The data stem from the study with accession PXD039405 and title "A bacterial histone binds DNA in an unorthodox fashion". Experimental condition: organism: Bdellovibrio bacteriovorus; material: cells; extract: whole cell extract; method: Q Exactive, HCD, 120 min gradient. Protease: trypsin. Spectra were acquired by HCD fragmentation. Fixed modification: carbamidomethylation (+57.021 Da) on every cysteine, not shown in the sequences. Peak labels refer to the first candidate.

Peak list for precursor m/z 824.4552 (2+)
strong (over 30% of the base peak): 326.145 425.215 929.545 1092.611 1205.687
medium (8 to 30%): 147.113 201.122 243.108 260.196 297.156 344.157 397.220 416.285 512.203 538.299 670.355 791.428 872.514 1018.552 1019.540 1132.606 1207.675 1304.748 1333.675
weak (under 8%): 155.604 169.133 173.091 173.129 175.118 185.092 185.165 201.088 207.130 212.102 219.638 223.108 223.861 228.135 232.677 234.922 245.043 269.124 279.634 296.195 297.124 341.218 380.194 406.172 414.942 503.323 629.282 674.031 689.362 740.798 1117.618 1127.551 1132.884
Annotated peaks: 147.113 y1 +K, 260.196 y2 +I, 416.285 y4 +GV, 503.323 y5 +S, 872.514 y9, 929.545 y10 +G, 1092.611 y11 +Y, 1205.687 y12 +L, 1304.748 y13 +V, 243.108 b3 +GGQ, 344.157 b4 +T, 326.145 b4-H2O, 425.215 b5-H2O, 538.299 b6-H2O, 173.129 internal-TV-CO, 201.122 internal-TV, 406.172 internal-YGGQ
Rank 1: GGQTVLYGGQALSGVIK (confidence 99%)
Calculated monoisotopic mass: 1646.8992 Da | Error: -2.0 ppm | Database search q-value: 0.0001